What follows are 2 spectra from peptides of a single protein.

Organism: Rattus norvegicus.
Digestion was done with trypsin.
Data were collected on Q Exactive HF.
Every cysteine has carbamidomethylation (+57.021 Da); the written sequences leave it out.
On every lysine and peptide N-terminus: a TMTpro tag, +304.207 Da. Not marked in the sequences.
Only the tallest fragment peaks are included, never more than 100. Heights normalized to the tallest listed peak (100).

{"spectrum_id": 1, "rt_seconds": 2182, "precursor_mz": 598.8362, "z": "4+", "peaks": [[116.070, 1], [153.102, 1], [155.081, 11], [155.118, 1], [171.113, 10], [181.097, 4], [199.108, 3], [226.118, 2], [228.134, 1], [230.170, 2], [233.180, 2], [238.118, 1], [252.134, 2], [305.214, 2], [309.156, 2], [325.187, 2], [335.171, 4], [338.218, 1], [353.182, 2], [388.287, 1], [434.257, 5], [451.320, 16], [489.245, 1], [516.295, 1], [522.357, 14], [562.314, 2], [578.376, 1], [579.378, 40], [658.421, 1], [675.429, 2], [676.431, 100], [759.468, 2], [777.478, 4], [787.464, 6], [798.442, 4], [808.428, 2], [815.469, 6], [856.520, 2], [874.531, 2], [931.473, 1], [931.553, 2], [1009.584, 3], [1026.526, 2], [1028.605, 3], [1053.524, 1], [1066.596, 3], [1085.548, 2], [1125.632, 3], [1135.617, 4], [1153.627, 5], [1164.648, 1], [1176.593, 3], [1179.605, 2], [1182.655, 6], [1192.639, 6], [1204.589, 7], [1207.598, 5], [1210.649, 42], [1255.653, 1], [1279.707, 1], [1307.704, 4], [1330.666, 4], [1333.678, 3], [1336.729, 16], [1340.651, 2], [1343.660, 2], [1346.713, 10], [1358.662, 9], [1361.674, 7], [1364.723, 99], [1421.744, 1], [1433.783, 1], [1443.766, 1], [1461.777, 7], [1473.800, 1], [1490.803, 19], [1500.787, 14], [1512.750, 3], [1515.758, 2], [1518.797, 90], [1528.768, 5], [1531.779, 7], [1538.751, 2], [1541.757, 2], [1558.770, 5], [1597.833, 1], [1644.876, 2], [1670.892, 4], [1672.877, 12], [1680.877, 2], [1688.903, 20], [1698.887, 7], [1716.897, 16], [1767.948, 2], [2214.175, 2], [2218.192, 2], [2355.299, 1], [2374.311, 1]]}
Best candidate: EAGPRPPGSGPGPGPTPGAK (99%)
Interpreted peaks: int. GP = 155.081, int. PT-CO = 171.113, int. PT-H2O = 181.097, int. PT = 199.108, int. AGP = 226.118, int. PPG = 252.134, intact tag = 305.214, int. GPGP = 309.156, int. PGPT = 353.182, b1 = 434.257, y1 = 451.320, y2 = 522.357, b3 = 562.314, y3 = 579.378, y4-H2O = 658.421, y4 = 676.431, y5-H2O = 759.468, y5 = 777.478, b5-NH3 = 798.442, b15²⁺ = 808.428, b5 = 815.469, y6-H2O = 856.520, y6 = 874.531, y7 = 931.553, y8 = 1028.605, b8 = 1066.596, a9 = 1125.632, b9-H2O = 1135.617, b9 = 1153.627, a10 = 1182.655, b10-H2O = 1192.639, b10 = 1210.649, a11 = 1279.707, b11 = 1307.704, a12 = 1336.729, b12-H2O = 1346.713, b12 = 1364.723, a13 = 1433.783, b13-H2O = 1443.766, b13 = 1461.777, a14 = 1490.803, b14-H2O = 1500.787, b14 = 1518.797, b15-H2O = 1597.833, a16 = 1688.903, b16-H2O = 1698.887, b16 = 1716.897

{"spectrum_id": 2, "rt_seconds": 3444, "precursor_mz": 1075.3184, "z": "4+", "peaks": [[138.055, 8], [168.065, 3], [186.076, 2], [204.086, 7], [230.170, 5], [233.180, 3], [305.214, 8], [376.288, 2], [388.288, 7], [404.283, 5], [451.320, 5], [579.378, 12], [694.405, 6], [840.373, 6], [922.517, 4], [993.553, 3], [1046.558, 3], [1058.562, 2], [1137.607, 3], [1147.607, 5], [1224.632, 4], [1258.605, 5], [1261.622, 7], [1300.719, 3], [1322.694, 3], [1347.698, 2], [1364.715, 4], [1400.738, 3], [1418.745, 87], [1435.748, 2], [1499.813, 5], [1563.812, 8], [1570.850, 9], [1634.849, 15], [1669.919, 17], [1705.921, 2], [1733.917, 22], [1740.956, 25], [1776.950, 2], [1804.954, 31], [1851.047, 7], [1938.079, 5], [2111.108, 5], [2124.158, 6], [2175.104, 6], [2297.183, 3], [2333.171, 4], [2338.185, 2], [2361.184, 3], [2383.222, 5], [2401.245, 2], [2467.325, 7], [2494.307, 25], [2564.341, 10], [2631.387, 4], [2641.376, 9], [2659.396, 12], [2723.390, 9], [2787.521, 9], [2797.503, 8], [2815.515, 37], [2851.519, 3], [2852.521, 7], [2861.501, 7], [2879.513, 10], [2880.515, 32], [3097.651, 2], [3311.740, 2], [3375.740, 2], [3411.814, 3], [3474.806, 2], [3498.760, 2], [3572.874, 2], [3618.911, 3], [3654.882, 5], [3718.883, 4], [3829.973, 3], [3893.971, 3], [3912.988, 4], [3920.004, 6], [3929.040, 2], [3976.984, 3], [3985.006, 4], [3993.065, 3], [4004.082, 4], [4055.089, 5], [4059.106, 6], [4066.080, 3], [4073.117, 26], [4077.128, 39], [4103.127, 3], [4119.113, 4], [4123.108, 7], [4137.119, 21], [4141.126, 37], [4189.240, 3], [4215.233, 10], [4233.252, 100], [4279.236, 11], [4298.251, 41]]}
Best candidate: VGSSM[Oxidation]RPSLEAQAVAPSGEWSKPPSGSAVEDQK (99%)
Interpreted peaks: intact tag = 305.214, a1 = 376.288, b1 = 404.283, y1 = 451.320, y2 = 579.378, y3 = 694.405, y5 = 922.517, y6 = 993.553, y8 = 1137.607, y9 = 1224.632, b10-CH4SO = 1300.719, b10-NH3 = 1347.698, b10 = 1364.715, y11-H2O = 1400.738, y11 = 1418.745, b11 = 1435.748, b12-CH4SO = 1499.813, b12 = 1563.812, b13-CH4SO = 1570.850, b13 = 1634.849, b14-CH4SO = 1669.919, a14 = 1705.921, b14 = 1733.917, b15-CH4SO = 1740.956, a15 = 1776.950, b15 = 1804.954, y12 = 1851.047, y13 = 1938.079, b19-CH4SO = 2111.108, y14 = 2124.158, b19 = 2175.104, b20-CH4SO = 2297.183, b20 = 2361.184, y18 = 2494.307, a22 = 2852.521, b22 = 2880.515, b25-CH4SO = 3097.651, b29-CH4SO = 3411.814, p = 4298.251

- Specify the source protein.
  Protein bassoon (Bsn, O88778).